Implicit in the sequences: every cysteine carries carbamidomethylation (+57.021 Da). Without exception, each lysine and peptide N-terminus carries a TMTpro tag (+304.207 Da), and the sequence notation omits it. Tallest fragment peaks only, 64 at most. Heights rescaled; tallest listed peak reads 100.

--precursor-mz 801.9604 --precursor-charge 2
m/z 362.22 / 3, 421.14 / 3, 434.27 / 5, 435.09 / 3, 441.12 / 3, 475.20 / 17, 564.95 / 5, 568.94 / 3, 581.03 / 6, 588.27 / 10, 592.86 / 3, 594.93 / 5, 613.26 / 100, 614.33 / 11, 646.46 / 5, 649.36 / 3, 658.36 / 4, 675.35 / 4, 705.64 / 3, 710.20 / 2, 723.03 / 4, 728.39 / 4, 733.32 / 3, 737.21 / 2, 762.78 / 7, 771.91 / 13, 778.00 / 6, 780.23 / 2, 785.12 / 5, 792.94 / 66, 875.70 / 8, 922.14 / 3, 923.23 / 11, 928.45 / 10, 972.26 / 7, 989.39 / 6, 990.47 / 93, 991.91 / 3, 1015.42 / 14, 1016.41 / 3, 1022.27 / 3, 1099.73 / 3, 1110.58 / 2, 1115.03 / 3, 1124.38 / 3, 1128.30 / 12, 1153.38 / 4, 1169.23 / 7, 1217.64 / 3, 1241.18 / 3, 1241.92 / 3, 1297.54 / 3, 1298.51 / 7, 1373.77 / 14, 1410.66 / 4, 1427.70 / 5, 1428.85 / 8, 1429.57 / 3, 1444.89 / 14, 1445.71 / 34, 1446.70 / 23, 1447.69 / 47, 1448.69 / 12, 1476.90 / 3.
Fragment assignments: y5 (613.26) | y6 (728.39) | y7^2+ (421.14) | y8 (928.45) | y9 (1015.42) | y10 (1128.30) | b1 (362.22) | b2 (475.20) | b3 (588.27) | b4 (675.35) | b7 (990.47) | b11 (1428.85) | y6-18 (710.20) | b10-18 (1297.54) | b11-18 (1410.66) | prec-18^2+ (792.94) | y5 M+1 (614.33) | y9 M+1 (1016.41)
Potential peptides:
- GLLSSLDHTSIR: confident, 99%
Intensity explained: 53%
From protein: Cytochrome c1, heme protein, mitochondrial (CYC1, P08574)
Location: 100-111
Species: Homo sapiens
Precursor neutral mass: 1601.906 Da
Residues the ladder does not order: H8-I11

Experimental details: Sample origin: Homo sapiens. Peptides were produced with trypsin as the protease. The instrument in this experiment was Orbitrap Fusion Lumos; ions were fragmented by CID. Expect fragment mass errors of up to 0.5 m/z.